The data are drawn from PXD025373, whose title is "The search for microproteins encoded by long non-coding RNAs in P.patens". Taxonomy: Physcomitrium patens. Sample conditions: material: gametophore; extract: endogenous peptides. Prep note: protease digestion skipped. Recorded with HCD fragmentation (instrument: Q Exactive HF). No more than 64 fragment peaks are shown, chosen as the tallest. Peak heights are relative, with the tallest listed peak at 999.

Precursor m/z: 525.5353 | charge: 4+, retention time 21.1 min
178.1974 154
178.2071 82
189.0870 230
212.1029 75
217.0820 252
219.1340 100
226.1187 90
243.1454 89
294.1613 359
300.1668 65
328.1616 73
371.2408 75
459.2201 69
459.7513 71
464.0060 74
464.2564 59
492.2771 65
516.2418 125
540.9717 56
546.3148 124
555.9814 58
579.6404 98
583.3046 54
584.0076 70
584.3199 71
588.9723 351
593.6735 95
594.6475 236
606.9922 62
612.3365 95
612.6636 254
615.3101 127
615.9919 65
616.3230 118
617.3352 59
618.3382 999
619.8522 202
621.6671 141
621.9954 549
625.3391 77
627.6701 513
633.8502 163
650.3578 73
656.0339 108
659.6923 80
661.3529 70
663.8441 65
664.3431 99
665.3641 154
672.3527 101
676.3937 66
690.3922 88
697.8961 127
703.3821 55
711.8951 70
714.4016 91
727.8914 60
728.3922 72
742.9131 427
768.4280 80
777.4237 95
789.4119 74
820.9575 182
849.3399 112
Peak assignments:
189.0870,a2
217.0820,b2
219.1340,y2
300.1668,int NKG
328.1616,int VGGN
459.2201,b4
516.2418,b5
594.6475,b19^3
615.3101,b6
627.6701,b20^3
663.8441,b14^2
664.3431,b14^2 isotope
665.3641,b21^3
714.4016,y15^2
727.8914,b15^2
728.3922,b15^2 isotope
742.9131,y16^2
777.4237,b16^2
820.9575,y18^2
Candidates, best first:
  SENKGVGGSGPRVTKVGGNVIS	99%
Modified residues: none | Calculated monoisotopic mass: 2098.1131 Da | Intensity explained: 33% | Protein match: Inhibitor I9 domain-containing protein (LOC112275146, A0A2K1IN07) | Protein positions: 136-157 | Organism: Physcomitrium patens | Residues the ladder does not order: S1-E2, N3-K4, G8-T14, G17-N19